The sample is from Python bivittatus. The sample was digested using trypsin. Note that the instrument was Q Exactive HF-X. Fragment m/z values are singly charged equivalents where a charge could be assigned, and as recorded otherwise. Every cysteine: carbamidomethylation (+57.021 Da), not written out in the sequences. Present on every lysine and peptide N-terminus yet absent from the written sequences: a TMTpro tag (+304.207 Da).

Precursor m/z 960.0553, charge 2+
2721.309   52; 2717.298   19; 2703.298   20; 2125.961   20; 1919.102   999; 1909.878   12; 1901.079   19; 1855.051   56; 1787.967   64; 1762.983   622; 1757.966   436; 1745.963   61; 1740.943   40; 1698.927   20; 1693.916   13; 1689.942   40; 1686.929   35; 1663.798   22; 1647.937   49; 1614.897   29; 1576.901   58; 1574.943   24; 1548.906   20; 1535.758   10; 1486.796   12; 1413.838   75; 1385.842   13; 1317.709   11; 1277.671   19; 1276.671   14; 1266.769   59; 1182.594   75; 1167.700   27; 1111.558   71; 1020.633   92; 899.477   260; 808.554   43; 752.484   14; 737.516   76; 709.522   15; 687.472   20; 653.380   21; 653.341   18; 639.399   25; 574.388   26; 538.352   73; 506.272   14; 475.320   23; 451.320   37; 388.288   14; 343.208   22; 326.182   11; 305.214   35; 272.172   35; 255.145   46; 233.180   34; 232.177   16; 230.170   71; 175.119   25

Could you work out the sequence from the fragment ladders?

For precursor m/z 960.0553 and charge 2+: neutral mass 1918.096 Da.

y ions in order from the C-terminus, measured from water plus a proton (19.018):
y1 175.119: +156.101 = R
y2 272.172: +97.053 = P
y3 343.208: +71.036 = A
y4 506.272: +163.064 = Y
y5 653.341: +147.069 = F
y7 899.477: +246.136 = a gap (could be F + V, in either order)
y9 1111.558: +212.081 = a gap (could be D + P, in either order)
y10 1182.594: +71.036 = A
Last y ion to MH+: 736.51 = K(+304.21) with the terminal +304.21

b series (read from the N-terminus; start 1.007, a proton):
b1 737.516: +736.509 = K(+304.21) with the terminal +304.21
b2 808.554: +71.038 = A
b4 1020.633: +212.079 = a gap (could be D + P, in either order)
b5 1167.700: +147.067 = F
b6 1266.769: +99.069 = V
b7 1413.838: +147.069 = F
b8 1576.901: +163.063 = Y
b9 1647.937: +71.036 = A
Last b ion to whole peptide (MH+, less water): 253.16 = a gap (could be P + R, in either order)

From these steps alone: KA(212.079 Da)FVFYAPR.

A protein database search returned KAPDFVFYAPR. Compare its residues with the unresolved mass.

PD accounts for the 212.079 gap (calc. 212.080).
The whole peptide comes to 1918.096 Da, against 1918.096 measured.

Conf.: very high
Fragment assignments:
y(1): 175.119
y(2)-NH3: 255.145
y(2): 272.172
whole tag: 305.214
y(3)-NH3: 326.182
y(3): 343.208
y(4): 506.272
y(5): 653.341
a(1): 709.522
b(1): 737.516
b(2): 808.554
y(7): 899.477
b(4): 1020.633
y(9): 1111.558
b(5): 1167.700
y(10): 1182.594
b(6): 1266.769
a(7): 1385.842
b(7): 1413.838
a(8): 1548.906
b(8): 1576.901
b(9): 1647.937
precursor: 1919.102